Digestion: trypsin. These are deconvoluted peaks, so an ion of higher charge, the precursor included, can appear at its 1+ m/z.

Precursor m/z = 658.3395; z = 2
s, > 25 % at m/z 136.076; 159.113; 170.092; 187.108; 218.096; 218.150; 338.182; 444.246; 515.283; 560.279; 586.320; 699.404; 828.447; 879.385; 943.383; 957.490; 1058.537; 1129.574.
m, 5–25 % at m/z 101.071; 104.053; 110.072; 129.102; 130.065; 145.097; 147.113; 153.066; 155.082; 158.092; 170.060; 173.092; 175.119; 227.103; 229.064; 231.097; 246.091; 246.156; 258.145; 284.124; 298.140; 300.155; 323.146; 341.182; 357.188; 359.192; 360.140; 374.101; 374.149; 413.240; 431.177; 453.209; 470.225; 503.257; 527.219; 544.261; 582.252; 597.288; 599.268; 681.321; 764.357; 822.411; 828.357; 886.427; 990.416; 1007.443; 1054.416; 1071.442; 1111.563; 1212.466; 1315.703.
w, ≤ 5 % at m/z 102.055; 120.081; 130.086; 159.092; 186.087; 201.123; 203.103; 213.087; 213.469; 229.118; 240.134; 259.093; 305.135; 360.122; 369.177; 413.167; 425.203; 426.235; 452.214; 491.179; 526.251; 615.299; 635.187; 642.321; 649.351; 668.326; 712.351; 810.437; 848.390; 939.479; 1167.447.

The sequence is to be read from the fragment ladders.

The precursor ion (m/z 658.3395, charge 2+) has a neutral mass of 1314.664 Da.

Starting from water plus a proton (19.018), the y series reads from the C-terminus:
y1 147.113: +128.095 = K
y2 218.150: +71.037 = A
y4 444.246: +226.096 = possibly E + P (order not shown)
y5 515.283: +71.037 = A
y6 586.320: +71.037 = A
y7 699.404: +113.084 = L/I
y8 828.447: +129.043 = E
y9 957.490: +129.043 = E
y10 1058.537: +101.047 = T
y11 1129.574: +71.037 = A
Step from the last y ion to MH+: 186.10 = possibly W, or S + V (order not shown)

Reading the b ions from the N-terminus, with a proton (1.007) as the start:
b2 187.108: +186.101 = possibly S + V (order not shown)
b3 258.145: +71.037 = A
b4 359.192: +101.047 = T

Reading, N- to C-terminus: [186.101 Da]ATEELAA[226.096 Da]AK (unresolved stretches are given as masses). Leu and Ile weigh the same, so both are written L.

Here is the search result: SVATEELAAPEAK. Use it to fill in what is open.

186.101: SV, 186.100 by calculation
226.096: PE, 226.095 by calculation
Calculated mass 1314.667 Da; observed 1314.664 Da.

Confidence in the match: 0.99
Fragment matches:
- 102.055: immonium E
- 129.102: y1-H2O
- 130.086: y1-NH3
- 145.097: AT-CO internal
- 147.113: y1
- 155.082: AT-H2O internal
- 159.113: a2
- 173.092: AT internal
- 187.108: b2
- 201.123: y2-NH3
- 203.103: TE-CO internal
- 213.087: TE-H2O internal
- 218.150: y2
- 227.103: PE internal
- 231.097: TE internal
- 240.134: b3-H2O
- 258.145: b3
- 259.093: EE internal
- 298.140: APE internal
- 341.182: b4-H2O
- 359.192: b4
- 360.140: TEE internal
- 369.177: AAPE internal
- 426.235: y4-H2O
- 431.177: ATEE internal
- 444.246: y4
- 470.225: b5-H2O
- 515.283: y5
- 586.320: y6
- 599.268: b6-H2O
- 699.404: y7
- 712.351: b7-H2O
- 810.437: y8-H2O
- 828.447: y8
- 939.479: y9-H2O
- 957.490: y9
- 1058.537: y10
- 1111.563: y11-H2O
- 1129.574: y11